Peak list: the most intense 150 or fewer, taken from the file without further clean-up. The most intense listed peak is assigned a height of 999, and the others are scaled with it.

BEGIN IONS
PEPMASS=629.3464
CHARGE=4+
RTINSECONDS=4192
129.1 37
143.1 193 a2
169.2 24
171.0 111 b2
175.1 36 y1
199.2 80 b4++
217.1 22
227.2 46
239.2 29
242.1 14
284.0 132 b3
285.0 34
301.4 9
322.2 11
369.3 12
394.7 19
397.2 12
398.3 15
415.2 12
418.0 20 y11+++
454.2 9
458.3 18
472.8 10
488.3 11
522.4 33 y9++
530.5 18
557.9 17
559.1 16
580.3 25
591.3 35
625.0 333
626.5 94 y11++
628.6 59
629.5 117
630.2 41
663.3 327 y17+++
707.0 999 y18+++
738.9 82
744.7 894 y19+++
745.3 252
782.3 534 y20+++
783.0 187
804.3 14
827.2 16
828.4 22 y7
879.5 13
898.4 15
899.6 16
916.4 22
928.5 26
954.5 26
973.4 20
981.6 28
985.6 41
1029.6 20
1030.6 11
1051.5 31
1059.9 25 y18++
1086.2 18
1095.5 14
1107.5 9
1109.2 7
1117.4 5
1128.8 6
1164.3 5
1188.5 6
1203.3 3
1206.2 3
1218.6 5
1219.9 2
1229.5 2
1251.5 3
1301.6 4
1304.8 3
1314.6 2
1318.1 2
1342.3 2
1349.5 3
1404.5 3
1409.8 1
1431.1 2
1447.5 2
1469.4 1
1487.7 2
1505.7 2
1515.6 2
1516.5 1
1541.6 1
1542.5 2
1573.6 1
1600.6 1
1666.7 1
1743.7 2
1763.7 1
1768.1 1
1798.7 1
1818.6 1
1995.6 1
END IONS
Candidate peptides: {"GLLLMDTTFRDAHQSLLATRVR": "99%"}
PTMs: none
Monoisotopic mass: 2513.3537 Da
Precursor error: +1.1 ppm
Intensity explained: 64%
Cleavages seen: 8 of 21
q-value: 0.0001

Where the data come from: This sample is of Xenopus laevis origin. Recorded for this sample: material: egg extract; extract: biotinylated H3.3 N-terminal tail peptide pull-down, streptavidin beads. The proteins were cleaved with trypsin. The measurements used Orbitrap Fusion as the mass spectrometer and HCD for fragmentation. Expect fragment mass errors of up to 0.5 m/z.